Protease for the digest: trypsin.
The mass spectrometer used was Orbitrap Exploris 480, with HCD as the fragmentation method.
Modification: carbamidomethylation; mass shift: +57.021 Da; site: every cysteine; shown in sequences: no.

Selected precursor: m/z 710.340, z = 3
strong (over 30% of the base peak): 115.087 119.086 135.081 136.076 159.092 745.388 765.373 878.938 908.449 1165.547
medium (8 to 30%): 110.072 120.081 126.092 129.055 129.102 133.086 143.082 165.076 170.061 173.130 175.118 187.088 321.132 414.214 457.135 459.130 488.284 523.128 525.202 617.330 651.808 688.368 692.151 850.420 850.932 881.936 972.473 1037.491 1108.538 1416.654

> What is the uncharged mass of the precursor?
The neutral mass is 2127.998 Da, from (m/z − 1.00728) × 3.

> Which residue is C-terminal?
R, that is, arginine.

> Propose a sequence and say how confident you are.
{"AAWGK[+86.0004]IGGHGAEYGAEALER": "almost certain, 99%"}

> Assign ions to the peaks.
H immonium at 110.072, a2 at 115.087, Y immonium at 136.076, b2 at 143.082, W immonium at 159.092, y1 at 175.118, b8++ at 414.214, y4 at 488.284, y5 at 617.330, y12++ at 651.808, y6 at 688.368, y7 at 745.388, y15++ at 765.373, y8 at 908.449, y9 at 1037.491, y10 at 1108.538, y11 at 1165.547, y14 at 1416.654

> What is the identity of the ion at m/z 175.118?
You are looking at y1 at m/z 175.118, which corresponds to the last residue (R), charge 1+.

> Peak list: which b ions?
b2 and b8.

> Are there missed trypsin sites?
Missed sites: 0.